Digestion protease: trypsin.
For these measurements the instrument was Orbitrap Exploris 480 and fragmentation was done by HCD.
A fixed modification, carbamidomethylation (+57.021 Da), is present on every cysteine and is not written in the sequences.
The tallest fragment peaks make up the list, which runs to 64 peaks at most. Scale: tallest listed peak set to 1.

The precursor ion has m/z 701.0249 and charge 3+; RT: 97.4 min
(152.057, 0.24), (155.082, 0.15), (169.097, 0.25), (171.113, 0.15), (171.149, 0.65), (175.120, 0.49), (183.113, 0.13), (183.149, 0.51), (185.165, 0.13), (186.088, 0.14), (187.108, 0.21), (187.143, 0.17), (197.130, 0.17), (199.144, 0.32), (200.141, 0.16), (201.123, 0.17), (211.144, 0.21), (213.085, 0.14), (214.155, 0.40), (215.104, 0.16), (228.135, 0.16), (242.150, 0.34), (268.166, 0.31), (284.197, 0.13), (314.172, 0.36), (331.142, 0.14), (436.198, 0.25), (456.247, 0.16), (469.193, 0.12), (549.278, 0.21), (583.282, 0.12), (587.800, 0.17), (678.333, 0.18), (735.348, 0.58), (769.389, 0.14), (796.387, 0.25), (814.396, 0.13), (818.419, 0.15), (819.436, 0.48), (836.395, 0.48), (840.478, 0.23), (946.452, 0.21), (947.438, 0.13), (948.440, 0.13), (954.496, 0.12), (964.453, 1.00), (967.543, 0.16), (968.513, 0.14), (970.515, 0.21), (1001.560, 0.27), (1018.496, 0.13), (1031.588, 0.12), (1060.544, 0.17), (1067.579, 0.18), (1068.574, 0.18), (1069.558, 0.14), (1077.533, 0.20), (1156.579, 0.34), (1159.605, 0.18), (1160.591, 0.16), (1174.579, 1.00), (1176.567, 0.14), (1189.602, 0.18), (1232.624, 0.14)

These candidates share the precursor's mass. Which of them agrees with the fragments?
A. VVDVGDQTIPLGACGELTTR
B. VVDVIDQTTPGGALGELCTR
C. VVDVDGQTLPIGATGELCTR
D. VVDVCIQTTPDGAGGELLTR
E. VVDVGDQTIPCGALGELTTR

C, which is VVDVDGQTLPIGATGELCTR.

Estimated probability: 0.99
Ion assignments: y1+ at 175.120; y3+ at 436.198; y4+ at 549.278; y5+ at 678.333; y6+ at 735.348; y7+ at 836.395; y9+ at 964.453; y10+ at 1077.533; y11+ at 1174.579; y11++ at 587.800; b2+ at 199.144; b3+ at 314.172; b8+ at 814.396; y9-H2O+ at 946.452; y11-H2O+ at 1156.579; b8-H2O+ at 796.387; a2+ at 171.149; internal-IG at 171.113; internal-LP-CO at 183.149; internal-GQ at 186.088; internal-VD-CO at 187.108; internal-LP at 211.144; internal-VD at 215.104; internal-IGA at 242.150; internal-PIG at 268.166